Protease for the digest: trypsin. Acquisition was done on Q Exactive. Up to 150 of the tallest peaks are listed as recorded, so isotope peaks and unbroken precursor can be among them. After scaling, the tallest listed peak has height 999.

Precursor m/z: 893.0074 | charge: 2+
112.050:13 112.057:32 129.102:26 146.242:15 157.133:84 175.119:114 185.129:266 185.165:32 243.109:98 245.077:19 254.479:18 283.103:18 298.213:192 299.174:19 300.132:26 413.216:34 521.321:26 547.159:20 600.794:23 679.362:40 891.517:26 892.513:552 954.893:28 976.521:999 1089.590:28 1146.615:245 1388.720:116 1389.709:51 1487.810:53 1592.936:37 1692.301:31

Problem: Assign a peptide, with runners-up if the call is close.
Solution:
1) AIIVNQGIPGTAEAFKR [99%]

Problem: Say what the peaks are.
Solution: y9 at 976.521 | b2 at 185.129 | y11 at 1146.615 | b3 at 298.213 | y13 at 1388.720 | y1 at 175.119 | internal NQ at 243.109 | a2 at 157.133 | y14 at 1487.810 | internal NQGI at 413.216 | y10 at 1089.590 | internal NQG at 300.132 | y4 at 521.321 | internal QGI at 299.174